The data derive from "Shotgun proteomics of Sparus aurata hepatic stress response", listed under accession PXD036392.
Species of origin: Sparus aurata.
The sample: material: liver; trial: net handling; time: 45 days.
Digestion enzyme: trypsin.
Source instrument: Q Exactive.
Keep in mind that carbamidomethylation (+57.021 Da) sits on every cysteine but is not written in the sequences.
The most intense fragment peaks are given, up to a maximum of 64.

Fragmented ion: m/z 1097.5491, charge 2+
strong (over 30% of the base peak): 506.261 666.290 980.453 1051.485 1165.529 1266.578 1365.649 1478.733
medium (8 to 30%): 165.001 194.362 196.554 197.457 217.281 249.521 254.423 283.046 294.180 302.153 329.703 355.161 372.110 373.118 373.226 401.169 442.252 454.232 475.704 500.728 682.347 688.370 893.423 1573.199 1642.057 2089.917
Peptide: LMGVESVLVTNASGGICPDFK [secure, 99%]
Mods: only the fixed ones
Molecular formula: C95H156N24O31S2
Theoretical neutral mass: 2193.0810 Da
Share of listed intensity explained: 59%
Source protein: Purine nucleoside phosphorylase (pnp4b, A0A671UJG9)
Residues: 106-126
Neutral mass: 2193.084 Da
Stretches of unproven order: L1-G3, V4-V7, G14-I16, P18-D19, F20-K21
Ion assignments:
| m/z | ion |
|---|---|
| 294.180 | y(2) |
| 302.153 | b(3) |
| 373.118 | int(CPD) |
| 506.261 | y(4) |
| 666.290 | y(5) |
| 893.423 | y(8) |
| 980.453 | y(9) |
| 1051.485 | y(10) |
| 1165.529 | y(11) |
| 1266.578 | y(12) |
| 1365.649 | y(13) |
| 1478.733 | y(14) |